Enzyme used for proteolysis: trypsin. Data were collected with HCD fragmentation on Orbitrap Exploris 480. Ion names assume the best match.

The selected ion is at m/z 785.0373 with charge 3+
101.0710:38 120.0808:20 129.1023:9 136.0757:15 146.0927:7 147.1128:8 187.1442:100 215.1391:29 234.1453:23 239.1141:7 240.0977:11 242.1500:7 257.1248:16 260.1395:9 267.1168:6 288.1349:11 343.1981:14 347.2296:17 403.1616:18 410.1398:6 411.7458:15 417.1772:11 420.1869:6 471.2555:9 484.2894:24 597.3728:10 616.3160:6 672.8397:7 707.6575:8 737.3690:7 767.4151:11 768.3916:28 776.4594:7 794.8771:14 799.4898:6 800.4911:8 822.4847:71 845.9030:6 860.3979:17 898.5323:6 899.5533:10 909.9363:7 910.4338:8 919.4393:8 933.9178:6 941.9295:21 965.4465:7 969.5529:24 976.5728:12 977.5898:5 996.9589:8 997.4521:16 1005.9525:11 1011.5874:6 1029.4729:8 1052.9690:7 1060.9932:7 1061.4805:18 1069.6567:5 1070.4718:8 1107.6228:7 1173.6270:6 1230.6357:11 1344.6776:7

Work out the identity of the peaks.
147.1128 y1 | 234.1453 y2 | 347.2296 y3 | 484.2894 y4 | 597.3728 y5 | 822.4847 y7 | 411.7458 y7++ | 969.5529 y8 | 1230.6357 y11 | 1344.6776 y12 | 672.8397 y12++ | 737.3690 y13++ | 794.8771 y14++ | 860.3979 y15++ | 941.9295 y16++ | 1005.9525 y17++ | 215.1391 b2 | 343.1981 b3 | 471.2555 b4 | 129.1023 y1-H2O | 996.9589 y17-H2O++ | 997.4521 y17-NH3++ | 1061.4805 y18-NH3++ | 616.3160 b5-H2O | 187.1442 a2 | 242.1500 int LQ | 257.1248 int QQ | 410.1398 int YMD | 420.1869 int QQY | 101.0710 immonium Q | 120.0808 immonium F | 136.0757 immonium Y

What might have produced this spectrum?
TLQQYMDENGGM(+15.99)FPQLHISK, 99%

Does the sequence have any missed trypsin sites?
None present.

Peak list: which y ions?
y1, y2, y3, y4, y5, y7, y8, y11, y12, y13, y14, y15, y16 and y17.

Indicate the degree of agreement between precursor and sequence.
Since the calculated m/z is 785.0366, the error works out to +0.9 ppm.

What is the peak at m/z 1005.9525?
Identity of m/z 1005.9525: y17++ - the last 17 residues (QYMDENGGMFPQLHISK), charge 2+.